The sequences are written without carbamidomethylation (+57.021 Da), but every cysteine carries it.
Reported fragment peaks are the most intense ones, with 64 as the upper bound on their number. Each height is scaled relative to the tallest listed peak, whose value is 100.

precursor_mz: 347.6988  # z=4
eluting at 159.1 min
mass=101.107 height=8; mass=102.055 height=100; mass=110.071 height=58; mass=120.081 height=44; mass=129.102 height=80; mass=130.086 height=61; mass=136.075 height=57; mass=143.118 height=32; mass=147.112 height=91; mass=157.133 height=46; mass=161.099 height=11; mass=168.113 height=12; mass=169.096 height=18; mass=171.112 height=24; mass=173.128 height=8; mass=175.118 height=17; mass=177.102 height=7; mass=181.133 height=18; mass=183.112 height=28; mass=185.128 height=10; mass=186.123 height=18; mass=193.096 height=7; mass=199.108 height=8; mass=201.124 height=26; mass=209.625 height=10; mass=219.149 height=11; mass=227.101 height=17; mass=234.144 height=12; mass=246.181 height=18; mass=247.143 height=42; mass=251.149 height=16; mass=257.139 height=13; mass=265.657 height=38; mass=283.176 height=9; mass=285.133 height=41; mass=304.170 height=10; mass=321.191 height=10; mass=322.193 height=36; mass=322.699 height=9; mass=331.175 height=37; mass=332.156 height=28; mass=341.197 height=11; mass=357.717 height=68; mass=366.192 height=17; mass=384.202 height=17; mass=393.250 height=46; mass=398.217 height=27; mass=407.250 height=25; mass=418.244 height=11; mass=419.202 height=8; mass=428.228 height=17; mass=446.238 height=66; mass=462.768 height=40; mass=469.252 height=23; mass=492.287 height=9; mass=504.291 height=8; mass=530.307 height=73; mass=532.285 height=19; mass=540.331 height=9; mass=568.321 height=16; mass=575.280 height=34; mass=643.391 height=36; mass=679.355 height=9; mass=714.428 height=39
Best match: KGYPEVALHFVK [0.99]
PTMs: none | Monoisotopic mass: 1386.7660 Da | Mass error: +0.1 ppm | Matched intensity: 82% | Backbone bonds with an ion: 9 of 11 | Source protein: Coatomer subunit alpha (COPA, P53621) | Residues: 632-643 | Measured neutral mass: 1386.766 Da
Peak identities:
147.112	y1
246.181	y2
393.250	y3
530.307	y4
265.657	y4²⁺
643.391	y5
714.428	y6
357.717	y6²⁺
407.250	y7²⁺
186.123	b2
446.238	b4
575.280	b5
129.102	y1-H2O
130.086	y1-NH3
462.768	y8-H2O²⁺
168.113	b2-H2O
169.096	b2-NH3
331.175	b3-H2O
332.156	b3-NH3
428.228	b4-H2O
101.107	a1
321.191	a3
418.244	a4
143.118	int VA-CO
157.133	int AL-CO
171.112	int VA
185.128	int AL
199.108	int PE-CO
219.149	int FV-CO
227.101	int PE
247.143	int FV
251.149	int LH
257.139	int HF-CO
285.133	int HF
384.202	int HFV
398.217	int LHF
469.252	int ALHF
102.055	immonium E
110.071	immonium H
120.081	immonium F
136.075	immonium Y

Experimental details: Derived from Homo sapiens. Experimental condition: material: primary fallopian tube epithelial cells. Peptides were generated by digestion with trypsin. MS/MS fragmentation: HCD.